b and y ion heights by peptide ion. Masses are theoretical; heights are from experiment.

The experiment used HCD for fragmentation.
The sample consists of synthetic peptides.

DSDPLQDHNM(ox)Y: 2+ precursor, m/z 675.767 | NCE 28
182.081;0.07 "y1"
203.066;0.11 "b2"
318.093;0.14 "b3"
329.117;0.04 "y2"
415.146;0.14 "b4"
443.159;0.05 "y3"
468.698;0.01 "y7++"
511.712;0.01 "b9++"
517.224;1.00 "y8++"
528.230;0.06 "b5"
574.737;0.16 "y9++"
580.218;0.09 "y4"
585.230;0.05 "b10++"
656.289;0.04 "b6"
695.245;0.21 "y5"
823.304;0.22 "y6"
908.374;0.01 "b8"
936.388;0.12 "y7"
1022.417;0.02 "b9"
1033.441;0.46 "y8"
1148.468;0.06 "y9"
1169.453;0.02 "b10"

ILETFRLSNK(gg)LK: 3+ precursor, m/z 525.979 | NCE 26
147.113;0.01 "y1"
227.175;0.12 "b2"
356.218;0.01 "b3"
560.335;0.02 "y8++"
610.859;0.13 "y9++"
675.380;1.00 "y10++"
731.922;0.45 "y11++"

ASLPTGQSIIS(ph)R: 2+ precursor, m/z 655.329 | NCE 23
272.160;0.01 "b3"
342.117;0.02 "y2"
519.753;0.48 "y9++"
576.295;0.08 "y10++"
655.317;1.00 "y5"
840.398;0.03 "y7"
1038.498;0.18 "y9"

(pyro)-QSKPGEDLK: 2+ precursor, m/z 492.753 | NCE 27
147.113;0.19 "y1"
260.197;1.00 "y2"
327.166;0.08 "b3"
329.674;0.03 "y6++"
375.224;0.03 "y3"
393.721;0.03 "y7++"
424.219;0.02 "b4"
561.288;0.02 "y5"
658.341;0.16 "y6"
725.310;0.24 "b7"
838.394;0.03 "b8"

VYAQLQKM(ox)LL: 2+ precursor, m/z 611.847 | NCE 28
132.102;0.11 "y1"
245.186;0.23 "y2"
263.139;1.00 "b2"
334.176;0.25 "b3"
381.233;0.01 "y6++"
392.221;0.09 "y3"
416.240;0.10 "b7++"
445.262;0.01 "y7++"
462.235;0.18 "b4"
489.758;0.38 "b8++"
520.316;0.35 "y4"
546.299;0.05 "b9++"
562.313;0.05 "y9++"
575.319;0.18 "b5"
648.375;0.27 "y5"
703.377;0.20 "b6"
761.459;0.43 "y6"
831.472;0.47 "b7"
889.518;0.19 "y7"
960.555;0.75 "y8"
978.508;0.49 "b8"
1091.592;0.14 "b9"
1123.618;0.11 "y9"

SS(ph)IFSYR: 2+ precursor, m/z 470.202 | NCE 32
175.119;0.08 "y1"
255.038;0.02 "b2"
286.645;0.04 "y4++"
338.182;0.05 "y2"
425.214;0.36 "y3"
572.283;1.00 "y4"
685.367;0.08 "y5"

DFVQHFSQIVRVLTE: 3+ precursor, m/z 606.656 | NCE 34
148.060;1.00 "y1"
249.108;0.90 "y2"
263.103;0.88 "b2"
362.171;0.15 "b3"
431.198;0.05 "b7++"
495.227;0.02 "b8++"
596.340;0.02 "y10++"
617.362;0.32 "y5"
627.289;0.18 "b5"
664.870;0.45 "y11++"
679.354;0.62 "b11++"
716.430;0.85 "y6"
728.888;0.85 "b12++"
774.357;0.15 "b6"
778.433;0.48 "y13++"
785.430;0.45 "b13++"
829.514;0.50 "y7"
835.954;0.15 "b14++"
861.389;0.15 "b7"
957.573;0.10 "y8"
989.448;0.22 "b8"
1044.605;0.20 "y9"
1102.532;0.08 "b9"
1191.673;0.15 "y10"

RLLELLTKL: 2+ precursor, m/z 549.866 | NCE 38
132.102;0.04 "y1"
256.663;0.01 "b4++"
260.197;0.42 "y2"
270.192;0.02 "b2"
313.205;0.01 "b5++"
361.245;0.10 "y3"
383.277;0.07 "b3"
420.271;0.06 "b7++"
474.329;0.02 "y4"
484.319;0.10 "b8++"
512.319;0.70 "b4"
625.403;1.00 "b5"
738.487;0.95 "b6"
839.535;0.54 "b7"
967.630;0.06 "b8"

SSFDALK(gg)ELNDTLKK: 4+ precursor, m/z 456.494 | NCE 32
147.113;0.48 "y1"
175.071;0.81 "b2"
245.173;0.18 "y4++"
275.208;0.51 "y2"
302.687;0.07 "y5++"
359.708;0.07 "y6++"
388.292;0.32 "y3"
416.250;0.21 "y7++"
437.167;0.21 "b4"
439.258;0.10 "y10+++"
462.937;0.08 "y11+++"
480.772;0.19 "y8++"
489.340;0.57 "y4"
508.204;0.14 "b5"
550.302;0.10 "y13+++"
601.841;0.75 "y9++"
604.366;0.43 "y5"
658.383;0.50 "y10++"
693.901;0.52 "y11++"
718.409;1.00 "y6"
751.415;0.78 "y12++"
831.493;0.56 "y7"
960.536;0.71 "y8"

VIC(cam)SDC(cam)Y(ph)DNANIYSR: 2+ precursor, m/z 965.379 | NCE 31
175.119;0.17 "y1"
213.160;0.30 "b2"
262.151;0.36 "y2"
373.190;0.15 "b3"
425.214;1.00 "y3"
538.298;0.12 "y4"
652.341;0.37 "y5"
723.378;0.16 "y6"
837.421;0.44 "y7"
952.448;0.32 "y8"
1195.478;0.16 "y9"
1355.509;0.33 "y10"
1470.536;0.31 "y11"
1557.568;0.35 "y12"

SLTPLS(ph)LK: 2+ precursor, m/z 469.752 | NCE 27
147.113;0.24 "y1"
201.123;1.00 "b2"
260.197;0.09 "y2"
302.171;0.35 "b3"
319.170;0.29 "y5++"
369.694;0.33 "y6++"
427.195;0.09 "y3"
540.279;0.04 "y4"
637.332;0.98 "y5"
738.380;0.74 "y6"

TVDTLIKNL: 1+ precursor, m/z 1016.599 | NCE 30
201.123;0.36 "b2"
246.145;0.15 "y2"
316.150;0.32 "b3"
374.240;1.00 "y3"
417.198;0.87 "b4"
487.324;0.38 "y4"
530.282;0.94 "b5"
643.366;0.26 "b6"
885.504;0.37 "b8"

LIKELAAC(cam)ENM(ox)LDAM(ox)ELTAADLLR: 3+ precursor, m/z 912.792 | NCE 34
175.119;0.28 "y1"
227.175;0.09 "b2"
288.203;0.08 "y2"
355.270;0.04 "b3"
401.287;0.51 "y3"
484.313;0.21 "b4"
516.314;0.18 "y4"
571.797;0.02 "b10++"
587.351;0.30 "y5"
597.397;0.13 "b5"
645.315;0.05 "b11++"
658.388;0.51 "y6"
668.434;0.12 "b6"
724.377;0.01 "y13++"
739.471;0.13 "b7"
759.436;1.00 "y7"
872.520;0.52 "y8"
899.502;0.04 "b8"
1001.563;0.42 "y9"
1028.544;0.05 "b9"
1142.587;0.05 "b10"
1148.598;0.12 "y10"
1219.635;0.10 "y11"
1289.623;0.03 "b11"
1334.662;0.09 "y12"
1402.707;0.01 "b12"
1447.746;0.03 "y13"

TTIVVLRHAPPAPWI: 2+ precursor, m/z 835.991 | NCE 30
203.103;0.03 "b2"
316.187;0.08 "b3"
318.181;0.12 "y2"
415.234;0.48 "y3"
496.306;0.10 "b9++"
544.832;0.11 "b10++"
583.324;0.06 "y5"
628.877;0.22 "b12++"
677.404;0.04 "b13++"
680.377;1.00 "y6"
770.443;0.07 "b14++"
783.509;0.08 "b7"
888.473;0.04 "y8"
920.568;0.12 "b8"
991.605;0.81 "b9"
1044.574;0.08 "y9"
1088.657;0.05 "b10"
1157.658;0.10 "y10"
1256.747;0.53 "b12"
1355.795;0.06 "y12"